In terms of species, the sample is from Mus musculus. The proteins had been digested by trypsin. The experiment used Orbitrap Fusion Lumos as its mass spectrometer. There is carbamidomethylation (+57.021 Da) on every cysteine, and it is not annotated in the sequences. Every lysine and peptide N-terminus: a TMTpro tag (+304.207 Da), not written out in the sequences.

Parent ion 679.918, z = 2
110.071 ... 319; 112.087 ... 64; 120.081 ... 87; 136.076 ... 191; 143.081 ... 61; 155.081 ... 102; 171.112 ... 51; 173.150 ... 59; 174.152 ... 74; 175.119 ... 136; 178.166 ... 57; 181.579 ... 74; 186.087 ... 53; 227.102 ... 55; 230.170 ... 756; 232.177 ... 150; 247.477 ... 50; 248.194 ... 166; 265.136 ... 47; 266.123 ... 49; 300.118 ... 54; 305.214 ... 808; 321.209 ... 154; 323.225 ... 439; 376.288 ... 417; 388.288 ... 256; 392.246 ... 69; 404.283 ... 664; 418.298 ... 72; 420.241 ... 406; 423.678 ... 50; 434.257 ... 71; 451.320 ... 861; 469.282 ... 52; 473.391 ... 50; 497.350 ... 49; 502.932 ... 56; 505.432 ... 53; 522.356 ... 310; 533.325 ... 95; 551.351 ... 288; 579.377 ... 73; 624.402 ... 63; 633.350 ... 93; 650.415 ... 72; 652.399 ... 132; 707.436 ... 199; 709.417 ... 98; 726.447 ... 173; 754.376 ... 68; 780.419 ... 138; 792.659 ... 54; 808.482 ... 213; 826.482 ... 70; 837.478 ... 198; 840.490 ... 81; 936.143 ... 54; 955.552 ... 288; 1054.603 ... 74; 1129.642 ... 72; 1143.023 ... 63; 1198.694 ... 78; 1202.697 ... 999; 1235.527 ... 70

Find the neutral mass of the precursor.
1357.821 Da, which is the difference m/z − 1.00728 multiplied by 2.

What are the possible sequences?
VFTGQAK
Estimated probability: 0.99

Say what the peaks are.
- y1, 451.320
- cleaved tag, 305.214
- b1, 404.283
- a1, 376.288
- y2, 522.356
- b2, 551.351
- y6, 955.552
- y5, 808.482
- y4, 707.436
- b5, 837.478
- b3, 652.399
- b4, 709.417
- imm. F, 120.081
- y3, 650.415
- a3, 624.402

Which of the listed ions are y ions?
y1, y2, y3, y4, y5 and y6.

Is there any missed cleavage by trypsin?
No missed cleavages.

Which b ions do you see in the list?
b1, b2, b3, b4 and b5.